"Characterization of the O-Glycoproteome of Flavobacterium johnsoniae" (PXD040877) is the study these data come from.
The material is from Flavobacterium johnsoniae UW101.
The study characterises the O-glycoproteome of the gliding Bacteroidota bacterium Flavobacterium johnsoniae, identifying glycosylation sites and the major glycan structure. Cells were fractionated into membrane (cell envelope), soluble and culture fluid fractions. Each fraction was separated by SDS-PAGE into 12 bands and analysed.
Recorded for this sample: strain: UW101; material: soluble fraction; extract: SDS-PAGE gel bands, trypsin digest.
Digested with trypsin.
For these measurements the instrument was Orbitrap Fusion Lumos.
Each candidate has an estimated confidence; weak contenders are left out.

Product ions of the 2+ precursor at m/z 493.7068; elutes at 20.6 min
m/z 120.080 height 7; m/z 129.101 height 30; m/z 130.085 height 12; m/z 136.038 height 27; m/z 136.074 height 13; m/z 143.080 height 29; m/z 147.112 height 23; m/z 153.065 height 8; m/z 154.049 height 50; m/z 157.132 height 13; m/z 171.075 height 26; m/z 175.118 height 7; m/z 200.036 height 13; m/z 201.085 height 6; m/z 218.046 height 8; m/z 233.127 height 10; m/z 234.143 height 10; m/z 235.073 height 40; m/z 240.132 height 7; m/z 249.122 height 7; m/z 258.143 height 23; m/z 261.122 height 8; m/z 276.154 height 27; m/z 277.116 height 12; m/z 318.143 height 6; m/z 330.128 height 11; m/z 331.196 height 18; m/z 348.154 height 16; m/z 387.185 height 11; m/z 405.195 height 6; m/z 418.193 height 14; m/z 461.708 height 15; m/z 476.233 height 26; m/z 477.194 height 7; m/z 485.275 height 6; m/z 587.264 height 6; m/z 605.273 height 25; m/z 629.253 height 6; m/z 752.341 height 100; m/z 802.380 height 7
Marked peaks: 120.08 immonium F, 129.10 y1-H2O, 130.09 y1-NH3, 147.11 y1, 171.08 b2-CH4SO, 201.09 internal-EA, 235.07 b2, 249.12 internal-FE-CO, 258.14 y2-H2O, 276.15 y2, 277.12 internal-FE, 318.14 b3-CH4SO, 330.13 internal-EAE, 348.15 internal-FEA, 387.19 y3-H2O, 405.20 y3, 461.71 precursor-CH4SO^2, 476.23 y4, 477.19 internal-FEAE, 587.26 y5-H2O, 605.27 y5, 752.34 y6
Likeliest peptide: SM(ox)FEAEEK (99%)
Formula: C41H63N9O17S | Error: -7.3 ppm | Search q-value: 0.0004 | Source protein: Proline--tRNA ligase (proS, A5FA31) | Neutral mass: 985.399 Da